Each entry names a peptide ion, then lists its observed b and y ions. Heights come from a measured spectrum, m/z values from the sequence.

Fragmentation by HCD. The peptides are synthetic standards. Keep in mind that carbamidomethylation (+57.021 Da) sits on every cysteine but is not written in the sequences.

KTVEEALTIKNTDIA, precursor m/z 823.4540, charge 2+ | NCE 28
230.150 70 b_2
329.218 80 b_3
419.214 50 y_4
458.261 70 b_4
587.304 130 b_5
614.351 170 b_11 2+
658.341 180 b_6
661.352 250 y_6
664.875 90 b_12 2+
722.388 999 b_13 2+
771.425 270 b_7
774.436 100 y_7
778.930 440 b_14 2+
872.472 230 b_8
875.483 160 y_8
985.556 360 b_9
988.567 140 y_9
1059.604 100 y_10

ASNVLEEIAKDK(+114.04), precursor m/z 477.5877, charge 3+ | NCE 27
131.081 290 y_1 2+
159.076 350 b_2
261.156 110 y_1
273.119 340 b_3
288.161 20 y_4 2+
344.703 60 y_5 2+
372.188 470 b_4
376.183 190 y_2
409.224 30 y_6 2+
473.746 100 y_7 2+
485.272 120 b_5
504.278 320 y_3
528.290 10 b_10 2+
530.288 370 y_8 2+
575.315 999 y_4
579.822 240 y_9 2+
614.314 70 b_6
636.843 80 y_10 2+
680.359 60 y_11 2+
688.399 440 y_5
743.357 90 b_7
817.441 569 y_6
856.441 20 b_8
946.484 430 y_7
1059.568 230 y_8
1158.636 10 y_9

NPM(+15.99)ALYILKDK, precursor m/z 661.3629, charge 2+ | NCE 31
147.113 270 y_1
212.103 110 b_2
262.140 220 y_2
359.138 60 b_3
390.235 340 y_3
430.175 100 b_4
503.319 220 y_4
543.260 100 b_5
555.815 230 y_9 2+
604.341 999 y_10 2+
616.403 100 y_5
779.466 350 y_6
819.407 110 b_7
892.550 340 y_7
963.587 569 y_8
1110.623 180 y_9

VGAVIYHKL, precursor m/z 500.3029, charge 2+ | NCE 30
132.102 320 y_1
157.097 629 b_2
228.134 999 b_3
260.197 390 y_2
327.203 310 b_4
337.205 110 y_5 2+
386.739 180 y_6 2+
397.256 480 y_3
422.258 360 y_7 2+
440.287 50 b_5
450.769 589 y_8 2+
560.319 569 y_4
673.403 949 y_5
740.409 70 b_7
772.472 400 y_6
843.509 280 y_7
900.530 819 y_8

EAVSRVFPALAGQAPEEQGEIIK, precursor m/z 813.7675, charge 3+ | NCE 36
147.113 180 y_1
201.087 60 b_2
260.197 110 y_2
300.155 130 b_3
373.281 90 y_3
443.743 120 b_8 2+
479.261 60 b_9 2+
521.774 390 y_9 2+
535.803 100 b_10 2+
543.289 100 b_5
559.345 130 y_5
642.357 80 b_6
687.404 90 y_6
699.380 100 b_14 2+
789.425 420 b_7
816.446 190 y_7
945.489 190 y_8
957.515 749 b_9
1042.542 999 y_9
1070.599 420 b_10
1141.636 200 b_11
1198.658 250 b_12
1298.659 180 y_12
1326.716 90 b_13
1397.754 110 b_14

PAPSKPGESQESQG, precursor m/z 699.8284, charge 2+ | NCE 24
169.097 190 b_2
204.098 60 y_2
291.130 60 y_3
353.182 20 b_4
420.173 20 y_4
481.277 120 b_5
598.283 40 b_12 2+
615.784 999 y_12 2+
635.263 30 y_6
651.302 60 y_13 2+
662.312 130 b_13 2+
764.394 50 b_8
918.380 220 y_9
979.484 30 b_10
1046.475 20 y_10
1108.527 80 b_11
1195.559 80 b_12
1230.560 340 y_12